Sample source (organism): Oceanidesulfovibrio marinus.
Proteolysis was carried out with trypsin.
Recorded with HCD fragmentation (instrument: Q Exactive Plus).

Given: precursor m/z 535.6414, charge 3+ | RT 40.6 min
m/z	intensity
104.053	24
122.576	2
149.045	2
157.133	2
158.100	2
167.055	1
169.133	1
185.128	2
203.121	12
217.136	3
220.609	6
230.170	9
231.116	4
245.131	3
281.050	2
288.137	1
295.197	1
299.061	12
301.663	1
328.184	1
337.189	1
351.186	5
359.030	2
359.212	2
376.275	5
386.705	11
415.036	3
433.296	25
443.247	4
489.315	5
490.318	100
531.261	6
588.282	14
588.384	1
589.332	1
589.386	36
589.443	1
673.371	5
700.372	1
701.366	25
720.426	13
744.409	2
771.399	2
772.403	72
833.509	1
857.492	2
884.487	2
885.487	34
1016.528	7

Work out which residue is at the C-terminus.
K, lysine.

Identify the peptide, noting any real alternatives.
* [+229.1629]-EGDGIAIMVGGK[+229.1629] [very strong, 99%]

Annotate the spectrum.
490.318: y3; 772.403: b6; 589.386: y4; 885.487: b7; 433.296: y2; 701.366: b5; 104.053: imm M; 588.282: b4; 720.426: y5; 203.121: internal MV-CO; 230.170: tag ion; 1016.528: b8; 531.261: b3; 376.275: y1; 673.371: a5; 231.116: internal MV; 217.136: internal IM-CO; 245.131: internal IM; 857.492: a7; 744.409: a6; 359.212: b1; 157.133: internal IA-CO; 185.128: internal IA; 295.197: y4 2+; 833.509: y6; 288.137: internal MVG